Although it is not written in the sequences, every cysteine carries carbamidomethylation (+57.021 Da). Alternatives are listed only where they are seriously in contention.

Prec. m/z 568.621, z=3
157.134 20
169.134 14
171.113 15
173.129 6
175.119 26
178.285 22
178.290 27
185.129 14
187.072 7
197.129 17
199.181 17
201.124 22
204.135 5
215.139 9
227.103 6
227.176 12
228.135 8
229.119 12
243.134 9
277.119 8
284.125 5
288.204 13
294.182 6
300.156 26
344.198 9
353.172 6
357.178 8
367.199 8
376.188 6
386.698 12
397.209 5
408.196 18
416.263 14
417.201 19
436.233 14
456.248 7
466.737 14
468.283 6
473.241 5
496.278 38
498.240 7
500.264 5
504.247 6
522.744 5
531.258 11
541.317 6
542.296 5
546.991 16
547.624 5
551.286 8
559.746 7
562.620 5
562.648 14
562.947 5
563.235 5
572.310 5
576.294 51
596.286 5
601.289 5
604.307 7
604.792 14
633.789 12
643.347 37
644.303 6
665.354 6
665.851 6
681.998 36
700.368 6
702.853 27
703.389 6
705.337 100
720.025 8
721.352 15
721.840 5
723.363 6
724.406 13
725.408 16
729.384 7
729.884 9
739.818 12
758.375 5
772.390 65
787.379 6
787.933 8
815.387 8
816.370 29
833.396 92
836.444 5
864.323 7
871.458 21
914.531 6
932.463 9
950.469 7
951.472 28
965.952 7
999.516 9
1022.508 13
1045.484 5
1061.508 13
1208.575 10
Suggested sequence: no peptide assigned
Measured neutral mass: 1702.841 Da

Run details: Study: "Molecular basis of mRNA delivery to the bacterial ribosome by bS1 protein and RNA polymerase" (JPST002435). The sample material stems from Escherichia coli. Sample conditions: fraction: peptide SEC fraction 10. The digest was prepared with trypsin. Recorded with HCD fragmentation (instrument: Orbitrap Fusion Lumos).